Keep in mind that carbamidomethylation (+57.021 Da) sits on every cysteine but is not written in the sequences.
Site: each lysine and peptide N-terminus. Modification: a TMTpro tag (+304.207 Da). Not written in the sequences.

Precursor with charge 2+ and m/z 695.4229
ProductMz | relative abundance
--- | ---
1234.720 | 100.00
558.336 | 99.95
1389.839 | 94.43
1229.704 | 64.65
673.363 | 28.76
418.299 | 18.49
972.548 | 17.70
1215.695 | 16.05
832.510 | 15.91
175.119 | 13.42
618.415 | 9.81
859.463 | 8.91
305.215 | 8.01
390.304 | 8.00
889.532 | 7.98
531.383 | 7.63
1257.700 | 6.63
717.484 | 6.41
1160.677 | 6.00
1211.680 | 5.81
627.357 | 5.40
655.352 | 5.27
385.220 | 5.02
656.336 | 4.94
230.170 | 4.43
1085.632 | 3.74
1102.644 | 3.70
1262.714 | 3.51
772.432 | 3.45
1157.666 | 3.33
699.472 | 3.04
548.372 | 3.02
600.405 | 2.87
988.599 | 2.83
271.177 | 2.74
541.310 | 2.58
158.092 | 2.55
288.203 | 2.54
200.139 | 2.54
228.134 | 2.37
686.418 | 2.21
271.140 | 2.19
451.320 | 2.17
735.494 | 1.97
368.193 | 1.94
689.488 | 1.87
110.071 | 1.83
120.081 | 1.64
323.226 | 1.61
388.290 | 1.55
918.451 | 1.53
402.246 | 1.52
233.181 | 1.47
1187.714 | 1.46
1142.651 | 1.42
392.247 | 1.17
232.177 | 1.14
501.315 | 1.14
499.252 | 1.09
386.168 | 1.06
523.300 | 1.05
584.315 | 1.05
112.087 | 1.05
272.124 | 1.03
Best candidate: ILSVN(+0.98)GVNLR
Estimated probability: 99%
Modified residues: deamidation on N5
Monoisotopic mass: 1388.8312 Da
Error: +0.0 ppm
Share of listed intensity explained: 61%
Backbone bonds with an ion: 9 of 9
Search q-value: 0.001
Protein match: Disks large homolog 3 (Dlg3, Q62936)
Organism: Rattus norvegicus
Neutral mass: 1388.831 Da
Residues whose order the peaks leave open: none
Fragment assignments:
| m/z | ion |
|---|---|
| 112.087 | immonium R-NH3 |
| 158.092 | y1-NH3 |
| 175.119 | y1 |
| 200.139 | int. NL-CO |
| 228.134 | int. NL |
| 271.140 | int. GVN |
| 271.177 | y2-NH3 |
| 272.124 | int. VN(+0.98)G |
| 288.203 | y2 |
| 305.215 | whole tag |
| 385.220 | y3-NH3 |
| 386.168 | int. N(+0.98)GVN |
| 390.304 | a1 |
| 402.246 | y3 |
| 418.299 | b1 |
| 501.315 | y4 |
| 531.383 | b2 |
| 541.310 | y5-NH3 |
| 558.336 | y5 |
| 600.405 | b3-H2O |
| 618.415 | b3 |
| 656.336 | y6-NH3 |
| 673.363 | y6 |
| 686.418 | prec-H2O^2+ |
| 689.488 | a4 |
| 699.472 | b4-H2O |
| 717.484 | b4 |
| 772.432 | y7 |
| 832.510 | b5 |
| 859.463 | y8 |
| 889.532 | b6 |
| 972.548 | y9 |
| 988.599 | b7 |
| 1102.644 | b8 |
| 1389.839 | prec |

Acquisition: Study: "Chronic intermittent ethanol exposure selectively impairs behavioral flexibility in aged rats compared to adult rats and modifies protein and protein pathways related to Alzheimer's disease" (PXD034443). The sample was prepared from Rattus norvegicus. Conditions of this sample: material: hippocampus; time: young adult (8 weeks old at start); tmt mix: ethanol gavage and water gavage rats; fraction: 10. Proteolysis was carried out with trypsin. The peptides were measured on Q Exactive HF.